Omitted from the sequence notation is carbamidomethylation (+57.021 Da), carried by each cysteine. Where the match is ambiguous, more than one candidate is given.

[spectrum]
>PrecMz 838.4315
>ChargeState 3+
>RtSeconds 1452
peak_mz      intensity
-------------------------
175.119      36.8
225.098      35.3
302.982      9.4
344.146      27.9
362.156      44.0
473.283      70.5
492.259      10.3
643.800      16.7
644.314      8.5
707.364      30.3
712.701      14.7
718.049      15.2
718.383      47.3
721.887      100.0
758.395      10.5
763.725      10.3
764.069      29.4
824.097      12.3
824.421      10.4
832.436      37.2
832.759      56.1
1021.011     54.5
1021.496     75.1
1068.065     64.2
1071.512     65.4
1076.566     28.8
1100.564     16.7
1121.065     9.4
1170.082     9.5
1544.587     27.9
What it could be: {"SHHPPFRPDSVRPGGTVTDQAVR": 0.90}
PTMs: none
Molecular formula: C108H169N37O33
Explained intensity: 60%
Bond coverage: 6 of 22
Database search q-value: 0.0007
Annotation: y14^2 = 721.887; y4 = 473.283; b9 = 1071.512; precursor-17^3 = 832.759; b19^2 = 1021.011; b3 = 362.156; y1 = 175.119; b2 = 225.098; b12^2 = 707.364; y20^2 = 1076.566; b3-18 = 344.146; y11 = 1100.564; y20^3 = 718.049; b22^2 = 1170.082

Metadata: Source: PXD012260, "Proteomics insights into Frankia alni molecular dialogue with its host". Species: Frankia alni ACN14a. Sample details: strain: ACN14a. The protein sample was treated with trypsin for digestion. Measured on Q Exactive.